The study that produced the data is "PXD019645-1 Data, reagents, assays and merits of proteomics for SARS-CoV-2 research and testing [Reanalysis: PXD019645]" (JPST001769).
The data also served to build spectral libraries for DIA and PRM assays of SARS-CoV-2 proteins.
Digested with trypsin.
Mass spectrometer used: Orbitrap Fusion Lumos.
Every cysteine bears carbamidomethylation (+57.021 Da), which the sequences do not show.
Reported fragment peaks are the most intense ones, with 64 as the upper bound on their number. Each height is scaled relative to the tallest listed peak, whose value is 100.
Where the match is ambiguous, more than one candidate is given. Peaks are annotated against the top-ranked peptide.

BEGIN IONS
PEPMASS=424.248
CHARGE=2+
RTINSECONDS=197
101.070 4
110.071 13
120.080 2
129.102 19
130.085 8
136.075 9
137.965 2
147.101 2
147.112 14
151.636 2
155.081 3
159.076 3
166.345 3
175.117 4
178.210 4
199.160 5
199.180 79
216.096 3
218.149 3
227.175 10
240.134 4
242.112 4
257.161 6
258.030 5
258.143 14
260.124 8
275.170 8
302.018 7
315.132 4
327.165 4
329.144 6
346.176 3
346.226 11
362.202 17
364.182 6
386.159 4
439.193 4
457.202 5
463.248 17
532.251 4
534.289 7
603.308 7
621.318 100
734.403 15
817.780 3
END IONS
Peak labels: {"147.112": "y1", "275.170": "y2", "362.202": "y3", "463.248": "y4", "534.289": "y5", "621.318": "y6", "734.403": "y7", "227.175": "b2", "129.102": "y1-H2O", "130.085": "y1-NH3", "257.161": "y2-H2O", "258.143": "y2-NH3", "603.308": "y6-H2O", "199.180": "a2", "159.076": "internal SA", "216.096": "internal SQ", "242.112": "internal SAT-H2O", "260.124": "internal SAT", "101.070": "immonium Q"}
First choice: IISATSQK
Reliability: 0.99
Chemical formula: C36H66N10O13
Calculated monoisotopic mass: 846.4811 Da
Explained intensity: 74%
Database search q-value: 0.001
Neutral mass: 846.481 Da
Order not fixed by the main ion series: none